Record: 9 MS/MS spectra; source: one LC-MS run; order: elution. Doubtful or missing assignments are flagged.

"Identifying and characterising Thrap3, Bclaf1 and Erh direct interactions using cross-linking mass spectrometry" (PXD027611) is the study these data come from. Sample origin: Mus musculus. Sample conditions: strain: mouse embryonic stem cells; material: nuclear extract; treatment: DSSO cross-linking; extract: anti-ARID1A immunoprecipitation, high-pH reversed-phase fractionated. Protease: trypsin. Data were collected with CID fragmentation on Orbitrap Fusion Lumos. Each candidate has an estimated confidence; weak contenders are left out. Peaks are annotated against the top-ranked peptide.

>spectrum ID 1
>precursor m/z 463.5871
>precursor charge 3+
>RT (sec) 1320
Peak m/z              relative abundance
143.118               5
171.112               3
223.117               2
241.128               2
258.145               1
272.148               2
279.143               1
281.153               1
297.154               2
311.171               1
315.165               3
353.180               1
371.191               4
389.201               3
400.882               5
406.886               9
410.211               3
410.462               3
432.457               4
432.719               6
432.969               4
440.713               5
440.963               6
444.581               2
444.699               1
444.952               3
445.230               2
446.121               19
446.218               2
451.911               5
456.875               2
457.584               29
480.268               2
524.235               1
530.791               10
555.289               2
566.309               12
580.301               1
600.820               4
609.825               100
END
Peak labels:
143.118 → a_2
171.112 → b_2
258.145 → b_3
272.148 → y_4-H2O^2
281.153 → y_4^2
311.171 → b_4-H2O
406.886 → y_10^3
444.581 → y_11^3
457.584 → p-H2O^3
480.268 → y_7^2
530.791 → y_8^2
566.309 → y_9^2
600.820 → y_10-H2O^2
609.825 → y_10^2
Ranking:
1. GLSATLREEKER (confidence 90%)
Formula: C57H101N19O21
Theoretical neutral mass: 1387.7419 Da
Precursor mass error: -1.8 ppm
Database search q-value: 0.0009
From protein: CDK5 regulatory subunit-associated protein 2 (Cdk5rap2, Q8K389)
Protein's organism: Mus musculus

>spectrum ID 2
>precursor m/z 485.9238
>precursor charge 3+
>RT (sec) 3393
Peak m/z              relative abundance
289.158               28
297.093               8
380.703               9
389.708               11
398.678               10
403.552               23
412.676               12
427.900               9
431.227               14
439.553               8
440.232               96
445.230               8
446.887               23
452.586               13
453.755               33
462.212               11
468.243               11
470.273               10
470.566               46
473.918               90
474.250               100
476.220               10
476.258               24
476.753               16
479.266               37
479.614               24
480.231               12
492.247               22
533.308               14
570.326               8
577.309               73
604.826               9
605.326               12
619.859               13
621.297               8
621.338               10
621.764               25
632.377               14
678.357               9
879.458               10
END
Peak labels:
289.158 → y_5^2
577.309 → y_5
604.826 → y_12-H2O^2
605.326 → y_12-H2O^2 isotope
678.357 → y_6
879.458 → b_9
Ranking:
1. QTPPPVSATPGTFR (confidence 60%)

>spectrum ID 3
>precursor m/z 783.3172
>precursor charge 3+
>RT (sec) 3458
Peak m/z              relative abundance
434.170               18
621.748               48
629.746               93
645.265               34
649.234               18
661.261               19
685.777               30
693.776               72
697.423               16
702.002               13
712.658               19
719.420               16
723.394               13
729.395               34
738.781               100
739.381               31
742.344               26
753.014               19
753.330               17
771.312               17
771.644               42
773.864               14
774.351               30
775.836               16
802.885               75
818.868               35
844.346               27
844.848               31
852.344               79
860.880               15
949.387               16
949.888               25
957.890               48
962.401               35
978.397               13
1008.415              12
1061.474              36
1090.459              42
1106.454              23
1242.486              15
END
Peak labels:
434.170 → b_4
629.746 → y_11^2
645.265 → b_6
693.776 → y_12^2
852.344 → y_15^2
957.890 → y_17^2
962.401 → b_9
1008.415 → y_18^2
1090.459 → b_10
Ranking:
1. NSMTPNPGYQPSM[Oxidation]NTSDM[Oxidation]MGR (confidence 25%)
2. NSMTPNPGYQPSM[Oxidation]NTSDMM[Oxidation]GR (confidence 20%)
3. NSMTPNPGYQPSMNTSDM[Oxidation]M[Oxidation]GR (confidence 10%)
4. NSMTPNP[Oxidation]GYQPSM[Oxidation]NTSDMMGR (confidence 10%)

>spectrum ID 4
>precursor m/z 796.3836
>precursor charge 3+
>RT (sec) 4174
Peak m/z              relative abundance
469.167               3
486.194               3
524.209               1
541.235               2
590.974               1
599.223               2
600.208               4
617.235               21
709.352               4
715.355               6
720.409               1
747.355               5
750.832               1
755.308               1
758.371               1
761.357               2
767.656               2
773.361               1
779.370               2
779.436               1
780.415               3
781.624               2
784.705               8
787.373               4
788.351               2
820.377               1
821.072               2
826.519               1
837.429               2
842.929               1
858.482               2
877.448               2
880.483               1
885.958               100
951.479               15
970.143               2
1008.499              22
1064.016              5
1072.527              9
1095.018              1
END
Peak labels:
469.167 → b_4-NH3
486.194 → b_4
599.223 → b_5-H2O
600.208 → b_5-NH3
617.235 → b_5
715.355 → y_19^3
780.415 → y_14^2
837.429 → y_15^2
877.448 → y_16-NH3^2
885.958 → y_16^2
951.479 → y_17^2
1008.499 → y_18^2
1064.016 → y_19-NH3^2
1072.527 → y_19^2
Ranking:
1. DQQNMPNGSTVVVTLNREDNR (confidence 90%)
Formula: C95H159N33O37S
Theoretical neutral mass: 2386.1295 Da
Precursor mass error: -0.2 ppm
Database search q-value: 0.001
From protein: Methylcytosine dioxygenase TET2 (Tet2, Q4JK59)
Protein's organism: Mus musculus

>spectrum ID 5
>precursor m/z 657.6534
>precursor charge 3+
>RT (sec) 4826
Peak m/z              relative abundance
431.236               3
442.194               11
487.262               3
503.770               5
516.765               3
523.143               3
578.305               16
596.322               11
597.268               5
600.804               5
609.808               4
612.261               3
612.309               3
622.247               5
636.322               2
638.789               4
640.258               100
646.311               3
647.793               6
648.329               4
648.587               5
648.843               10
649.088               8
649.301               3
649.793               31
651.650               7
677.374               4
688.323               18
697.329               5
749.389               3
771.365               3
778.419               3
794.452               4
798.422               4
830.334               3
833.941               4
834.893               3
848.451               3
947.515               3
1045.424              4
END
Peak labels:
431.236 → y_3
503.770 → y_8^2
578.305 → y_4
597.268 → b_10^2
638.789 → b_11-H2O^2
647.793 → b_11^2
651.650 → p-H2O^3
677.374 → y_5
688.323 → b_12-H2O^2
697.329 → b_12^2
778.419 → y_6
834.893 → b_14^2
Ranking:
1. DAEKTYQEDLTVFQQR (confidence 90%)
Formula: C85H131N23O31
Theoretical neutral mass: 1969.9381 Da
Precursor mass error: +0.1 ppm
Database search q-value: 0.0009
From protein: Pericentrin (Pcnt, P48725)
Protein's organism: Mus musculus

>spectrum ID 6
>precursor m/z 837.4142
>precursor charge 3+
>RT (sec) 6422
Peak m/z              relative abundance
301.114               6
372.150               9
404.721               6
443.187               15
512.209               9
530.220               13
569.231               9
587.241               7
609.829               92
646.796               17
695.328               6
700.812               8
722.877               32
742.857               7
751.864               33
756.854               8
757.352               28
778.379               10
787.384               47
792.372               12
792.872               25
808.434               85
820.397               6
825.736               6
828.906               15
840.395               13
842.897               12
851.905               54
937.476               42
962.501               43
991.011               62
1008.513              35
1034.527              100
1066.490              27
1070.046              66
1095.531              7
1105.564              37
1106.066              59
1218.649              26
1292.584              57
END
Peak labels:
301.114 → b_4
372.150 → b_5
404.721 → y_6^2
443.187 → b_6
512.209 → b_7-H2O
530.220 → b_7
569.231 → b_8-H2O
587.241 → b_8
609.829 → y_10^2
646.796 → b_14^2
695.328 → b_15^2
722.877 → y_12^2
742.857 → b_16-H2O^2
751.864 → b_16^2
778.379 → b_17-H2O^2
787.384 → b_17^2
808.434 → y_6
840.395 → b_10
842.897 → b_18-H2O^2
851.905 → b_18^2
937.476 → y_7
962.501 → y_16^2
991.011 → y_17^2
1008.513 → y_8
1034.527 → y_18^2
1066.490 → b_12
1070.046 → y_19^2
1105.564 → y_20^2
1106.066 → y_20^2 isotope
1218.649 → y_10
1292.584 → b_14
Ranking:
1. DGGAAASGPRPEPEPLAEPEFIFR (confidence 99%)
Formula: C112H168N30O36
Theoretical neutral mass: 2509.2238 Da
Precursor mass error: -1.2 ppm
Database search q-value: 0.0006
From protein: E3 ubiquitin-protein ligase RNF169 (Rnf169, E9Q7F2)
Protein's organism: Mus musculus

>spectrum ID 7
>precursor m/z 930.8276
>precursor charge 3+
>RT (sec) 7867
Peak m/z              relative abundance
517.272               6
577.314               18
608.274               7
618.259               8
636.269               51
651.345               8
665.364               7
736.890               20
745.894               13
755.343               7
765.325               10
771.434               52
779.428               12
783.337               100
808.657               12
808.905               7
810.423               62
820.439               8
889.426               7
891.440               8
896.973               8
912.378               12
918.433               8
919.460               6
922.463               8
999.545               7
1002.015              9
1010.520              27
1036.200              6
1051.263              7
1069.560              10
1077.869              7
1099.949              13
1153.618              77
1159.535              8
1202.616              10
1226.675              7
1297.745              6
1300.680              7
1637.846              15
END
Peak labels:
577.314 → y_11^2
771.434 → y_7
999.545 → b_10
1153.618 → y_11
1226.675 → b_12
1300.680 → y_12
1637.846 → b_15
Ranking:
1. LVTAVSNNTVQVYTFPEGVPDGILTR (confidence 60%)

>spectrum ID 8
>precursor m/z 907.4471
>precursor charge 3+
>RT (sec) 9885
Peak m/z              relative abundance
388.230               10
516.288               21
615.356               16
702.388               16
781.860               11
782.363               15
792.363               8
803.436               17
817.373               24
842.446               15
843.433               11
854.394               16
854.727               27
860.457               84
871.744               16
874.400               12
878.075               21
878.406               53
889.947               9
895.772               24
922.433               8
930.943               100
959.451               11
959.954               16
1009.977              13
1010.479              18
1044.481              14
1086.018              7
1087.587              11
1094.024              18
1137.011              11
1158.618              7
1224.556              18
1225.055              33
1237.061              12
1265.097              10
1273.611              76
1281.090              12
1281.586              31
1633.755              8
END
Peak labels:
388.230 → y_3
516.288 → y_4
615.356 → y_5
702.388 → y_6
803.436 → y_7
842.446 → y_8-H2O
843.433 → y_8-NH3
860.457 → y_8
1044.481 → b_10
1087.587 → y_10
1158.618 → y_11
1633.755 → b_15
Ranking:
1. MGSENLNGQLEEFLANIGTSVQNVR (confidence 90%)
Formula: C114H186N34O41S
Theoretical neutral mass: 2719.3235 Da
Precursor mass error: -1.5 ppm
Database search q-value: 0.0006
From protein: DCC-interacting protein 13-alpha (Appl1, Q8K3H0)
Protein's organism: Mus musculus

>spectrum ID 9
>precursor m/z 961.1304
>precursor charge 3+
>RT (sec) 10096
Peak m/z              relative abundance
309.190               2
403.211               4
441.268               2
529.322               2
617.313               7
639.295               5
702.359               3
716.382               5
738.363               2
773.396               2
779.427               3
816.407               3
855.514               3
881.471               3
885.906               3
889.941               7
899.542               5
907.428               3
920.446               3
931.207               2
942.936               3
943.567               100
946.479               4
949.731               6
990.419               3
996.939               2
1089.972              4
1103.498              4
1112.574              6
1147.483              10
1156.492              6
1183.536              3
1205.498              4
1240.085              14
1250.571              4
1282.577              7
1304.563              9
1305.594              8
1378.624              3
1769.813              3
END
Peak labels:
403.211 → y_3
702.359 → y_6
773.396 → y_7
816.407 → y_14^2
889.941 → y_15^2
946.479 → y_16^2
990.419 → b_9
1103.498 → b_10
1112.574 → y_10
1250.571 → b_11
1378.624 → b_12
1769.813 → b_15
Ranking:
1. DTEMGQQSLLFQIDYPEIAEGIMPR (confidence 90%)
Formula: C126H197N31O42S2
Theoretical neutral mass: 2880.3674 Da
Precursor mass error: +0.7 ppm
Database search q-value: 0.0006
From protein: Splicing factor 3A subunit 2 (Sf3a2, Q62203)
Protein's organism: Mus musculus